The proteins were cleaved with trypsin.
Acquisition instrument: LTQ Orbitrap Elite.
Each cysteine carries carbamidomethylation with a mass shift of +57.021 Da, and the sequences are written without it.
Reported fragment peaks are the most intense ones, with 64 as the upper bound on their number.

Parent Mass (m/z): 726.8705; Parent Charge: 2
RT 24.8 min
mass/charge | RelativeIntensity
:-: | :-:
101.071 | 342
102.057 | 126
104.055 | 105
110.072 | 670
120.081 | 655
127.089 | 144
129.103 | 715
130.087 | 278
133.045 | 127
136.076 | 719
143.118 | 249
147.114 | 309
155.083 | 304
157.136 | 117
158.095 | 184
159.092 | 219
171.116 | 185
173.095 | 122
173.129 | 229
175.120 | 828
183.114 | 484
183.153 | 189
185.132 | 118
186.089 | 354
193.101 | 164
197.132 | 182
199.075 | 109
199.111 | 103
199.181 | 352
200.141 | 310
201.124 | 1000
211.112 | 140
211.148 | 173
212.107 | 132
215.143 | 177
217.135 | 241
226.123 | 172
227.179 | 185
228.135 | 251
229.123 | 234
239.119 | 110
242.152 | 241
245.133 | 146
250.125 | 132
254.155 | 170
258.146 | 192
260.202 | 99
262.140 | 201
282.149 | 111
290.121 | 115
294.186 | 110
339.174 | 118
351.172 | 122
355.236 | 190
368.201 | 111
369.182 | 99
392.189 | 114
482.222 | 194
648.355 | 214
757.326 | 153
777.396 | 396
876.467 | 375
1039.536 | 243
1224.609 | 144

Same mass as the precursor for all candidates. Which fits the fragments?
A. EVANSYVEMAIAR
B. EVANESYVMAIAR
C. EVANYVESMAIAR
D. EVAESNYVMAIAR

EVANYVESMAIAR (C).

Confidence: 99%
Fragment matches: 201.124 = a2; 175.120 = y1; 136.076 = immonium Y; 777.396 = y7; 876.467 = y8; 1039.536 = y9; 229.123 = b2; 648.355 = y6; 158.095 = y1-17; 1224.609 = y11; 211.112 = b2-18; 102.057 = a1; 290.121 = int(SMA); 282.149 = b3-18; 104.055 = immonium M